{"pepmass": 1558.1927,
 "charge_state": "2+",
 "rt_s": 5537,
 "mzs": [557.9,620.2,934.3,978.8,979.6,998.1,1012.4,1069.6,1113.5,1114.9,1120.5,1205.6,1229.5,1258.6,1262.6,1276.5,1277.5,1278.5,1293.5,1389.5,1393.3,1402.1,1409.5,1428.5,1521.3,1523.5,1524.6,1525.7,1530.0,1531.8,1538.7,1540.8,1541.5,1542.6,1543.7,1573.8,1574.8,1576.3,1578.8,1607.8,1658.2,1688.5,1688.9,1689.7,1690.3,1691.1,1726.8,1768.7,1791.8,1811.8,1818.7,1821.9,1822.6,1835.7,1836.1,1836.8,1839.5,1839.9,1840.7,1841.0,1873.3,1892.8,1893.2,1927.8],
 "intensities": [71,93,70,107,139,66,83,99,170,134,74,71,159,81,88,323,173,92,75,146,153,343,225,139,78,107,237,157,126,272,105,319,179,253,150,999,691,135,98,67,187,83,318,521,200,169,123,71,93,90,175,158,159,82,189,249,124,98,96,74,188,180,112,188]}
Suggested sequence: TLVYC[Carbamidomethyl]SEGSPEGFDPSLYTAGTTFDASSR
Probability: 90%
Alternatives: none close
Monoisotopic mass: 3114.3764 Da; Error: -1.8 ppm; Matched intensity: 44%; Bond coverage: 8 of 28; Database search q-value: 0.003; Order taken from the database: T1-E11, P15-S16, A20-R29
Assigned peaks: 1012.4: y10, 1113.5: y11, 1276.5: y12, 1389.5: y13, 1573.8: y15, 1688.9: y16, 1835.7: y17, 1892.8: y18, 1542.6: b14, 1726.8: b16, 1839.9: b17, 1258.6: y12-H2O, 620.2: b5-NH3, 1205.6: b11-H2O, 1262.6: b12-H2O, 1409.5: b13-H2O, 1524.6: b14-H2O, 1811.8: a17, 1277.5: y12 13C, 1525.7: b14-H2O 13C, 1543.7: b14 13C, 1574.8: y15 13C, 1840.7: b17 13C

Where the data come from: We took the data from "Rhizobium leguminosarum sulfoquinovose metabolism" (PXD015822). Sample organism: Rhizobium cf. leguminosarum. Sample details: material: whole cell lysate; treatment: sulfoquinovose. Digestion: trypsin. The measurements used LTQ Orbitrap Elite as the mass spectrometer and CID for fragmentation. Fragment masses are of low resolution, good to about 0.5 m/z.